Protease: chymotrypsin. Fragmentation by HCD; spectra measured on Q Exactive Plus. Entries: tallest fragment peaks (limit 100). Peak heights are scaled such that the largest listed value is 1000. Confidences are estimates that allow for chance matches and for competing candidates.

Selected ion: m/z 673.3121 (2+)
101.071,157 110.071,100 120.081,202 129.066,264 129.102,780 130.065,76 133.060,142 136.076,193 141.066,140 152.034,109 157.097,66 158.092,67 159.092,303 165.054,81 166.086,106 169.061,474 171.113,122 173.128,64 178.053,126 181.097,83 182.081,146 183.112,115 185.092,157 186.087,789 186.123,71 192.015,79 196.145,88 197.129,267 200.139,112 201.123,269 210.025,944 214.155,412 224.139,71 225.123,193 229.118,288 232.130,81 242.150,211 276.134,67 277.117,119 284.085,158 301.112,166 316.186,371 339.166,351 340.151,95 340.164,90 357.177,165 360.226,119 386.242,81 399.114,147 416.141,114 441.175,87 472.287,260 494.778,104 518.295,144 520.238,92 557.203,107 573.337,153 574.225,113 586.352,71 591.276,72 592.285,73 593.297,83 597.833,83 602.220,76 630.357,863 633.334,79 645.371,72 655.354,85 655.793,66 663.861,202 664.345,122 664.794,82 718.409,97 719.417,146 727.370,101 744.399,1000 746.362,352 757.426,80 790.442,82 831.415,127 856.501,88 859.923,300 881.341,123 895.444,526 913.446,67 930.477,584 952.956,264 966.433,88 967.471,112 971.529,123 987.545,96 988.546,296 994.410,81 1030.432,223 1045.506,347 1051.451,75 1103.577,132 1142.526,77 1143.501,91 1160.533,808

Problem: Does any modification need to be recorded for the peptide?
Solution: No modification to report.

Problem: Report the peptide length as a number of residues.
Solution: 12 amino acid residues.

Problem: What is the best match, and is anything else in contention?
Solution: GQDDWNGTRPSL [secure, 99%]

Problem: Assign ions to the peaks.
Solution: [(316.186, "y3"), (472.287, "y4"), (573.337, "y5"), (630.357, "y6"), (744.399, "y7"), (930.477, "y8"), (1045.506, "y9"), (1160.533, "y10"), (186.087, "b2"), (301.112, "b3"), (416.141, "b4"), (602.220, "b5"), (1030.432, "b9"), (201.123, "y2-H2O"), (727.370, "y7-NH3"), (913.446, "y8-NH3"), (1142.526, "y10-H2O"), (1143.501, "y10-NH3"), (169.061, "b2-NH3"), (284.085, "b3-NH3"), (399.114, "b4-NH3"), (158.092, "a2"), (574.225, "a5"), (664.794, "p-NH3(2+)"), (101.071, "immonium Q"), (159.092, "immonium W")]

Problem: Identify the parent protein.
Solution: KH domain-containing, RNA-binding, signal transduction-associated protein 1 (KHDRBS1, Q07666), residues 412 to 423.

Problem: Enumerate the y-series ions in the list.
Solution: y3, y4, y5, y6, y7, y8, y9 and y10.